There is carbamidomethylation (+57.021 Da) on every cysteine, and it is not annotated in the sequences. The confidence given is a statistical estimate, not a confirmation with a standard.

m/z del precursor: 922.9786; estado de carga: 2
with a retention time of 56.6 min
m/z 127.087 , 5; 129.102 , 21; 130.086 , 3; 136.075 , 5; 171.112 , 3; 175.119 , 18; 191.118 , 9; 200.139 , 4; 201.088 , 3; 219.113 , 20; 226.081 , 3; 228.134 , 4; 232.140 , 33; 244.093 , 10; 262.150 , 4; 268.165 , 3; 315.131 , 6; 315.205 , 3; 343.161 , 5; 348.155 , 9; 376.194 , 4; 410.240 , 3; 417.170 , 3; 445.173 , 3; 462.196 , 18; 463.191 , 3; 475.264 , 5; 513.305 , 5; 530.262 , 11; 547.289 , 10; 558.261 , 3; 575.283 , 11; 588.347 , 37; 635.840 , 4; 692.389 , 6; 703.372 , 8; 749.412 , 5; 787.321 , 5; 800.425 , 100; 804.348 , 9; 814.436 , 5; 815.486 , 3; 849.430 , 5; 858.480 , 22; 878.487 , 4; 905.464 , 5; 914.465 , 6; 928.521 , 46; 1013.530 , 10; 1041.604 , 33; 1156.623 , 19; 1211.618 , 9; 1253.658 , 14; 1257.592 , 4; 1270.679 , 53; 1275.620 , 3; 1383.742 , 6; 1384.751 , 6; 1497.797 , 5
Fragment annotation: 175.119 y1 +R, 262.150 y2 +S, 376.194 y3 +N, 475.264 y4 +V, 588.347 y5 +L, 703.372 y6 +D, 800.425 y7 +P, 928.521 y8 +K, 1041.604 y9 +I, 1156.623 y10 +D, 1270.679 y11 +N, 635.840 y11(2+), 1383.742 y12 +I, 692.389 y12(2+), 1497.797 y13 +N, 749.412 y13(2+), 219.113 b2 +FA, 348.155 b3 +E, 462.196 b4 +N, 575.283 b5 +I, 804.348 b7 +ND, 1257.592 b11, 1253.658 y11-NH3, 445.173 b4-NH3, 558.261 b5-NH3, 787.321 b7-NH3, 191.118 a2, 547.289 a5, 914.465 parent-NH3(2+), 200.139 NI-CO internal, 201.088 AE internal, 226.081 EN-H2O internal, 228.134 NI internal, 244.093 EN internal, 315.131 AEN internal, 343.161 IND internal, 1384.751 y12+i
Candidate sequences:
1) FAENINDIKPDLVNSR - 0.99
Chemical formula: C80H129N23O27 | Calculated monoisotopic mass: 1843.9428 Da | Share of listed intensity explained: 76% | Cleavages seen: 14 of 15 | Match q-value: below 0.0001 | Protein: Diaphanous (DPMN_113377, A0A9D4KIK3) | Location: 979-994 | Organism: Dreissena polymorpha | Measured neutral mass: 1843.943 Da

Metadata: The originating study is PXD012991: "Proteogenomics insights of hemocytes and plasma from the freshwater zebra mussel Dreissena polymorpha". Organism(s): Dreissena polymorpha. Proteins were digested with trypsin. Acquired on Q Exactive.